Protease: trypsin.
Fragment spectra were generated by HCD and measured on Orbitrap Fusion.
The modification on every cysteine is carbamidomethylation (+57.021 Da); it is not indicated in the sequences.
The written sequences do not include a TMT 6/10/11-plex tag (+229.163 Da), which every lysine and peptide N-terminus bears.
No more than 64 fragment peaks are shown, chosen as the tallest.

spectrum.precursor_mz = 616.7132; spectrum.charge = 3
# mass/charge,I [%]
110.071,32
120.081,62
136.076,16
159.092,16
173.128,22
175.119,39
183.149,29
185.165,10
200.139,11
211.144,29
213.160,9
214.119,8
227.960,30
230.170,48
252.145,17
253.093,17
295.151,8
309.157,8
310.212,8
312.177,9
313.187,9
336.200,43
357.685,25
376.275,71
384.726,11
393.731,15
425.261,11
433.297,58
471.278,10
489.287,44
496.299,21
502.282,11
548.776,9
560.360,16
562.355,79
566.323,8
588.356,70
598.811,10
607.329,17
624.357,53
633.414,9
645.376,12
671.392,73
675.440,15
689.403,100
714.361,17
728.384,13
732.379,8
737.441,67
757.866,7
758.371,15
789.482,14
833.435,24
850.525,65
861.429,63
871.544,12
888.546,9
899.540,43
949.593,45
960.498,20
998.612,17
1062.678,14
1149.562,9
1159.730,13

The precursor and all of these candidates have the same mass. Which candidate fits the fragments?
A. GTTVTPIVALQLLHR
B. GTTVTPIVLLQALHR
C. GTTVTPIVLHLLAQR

B, i.e. GTTVTPIVLLQALHR. The matched b and y ions number 12 for A, 15 for B and 11 for C.

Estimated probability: 99%
Peak identities:
- 110.071: Imm-H
- 175.119: y1
- 183.149: int. PI-CO
- 185.165: int. IV-CO
- 211.144: int. PI
- 213.160: int. IV
- 230.170: whole tag
- 295.151: y2-NH3
- 310.212: int. PIV
- 312.177: y2
- 313.187: int. LQA
- 425.261: y3
- 471.278: b3-H2O
- 489.287: b3
- 496.299: y4
- 560.360: a4
- 588.356: b4
- 607.329: y5-NH3
- 624.357: y5
- 671.392: b5-H2O
- 689.403: b5
- 737.441: y6
- 850.525: y7
- 871.544: a7
- 899.540: b7
- 949.593: y8
- 998.612: b8
- 1062.678: y9
- 1159.730: y10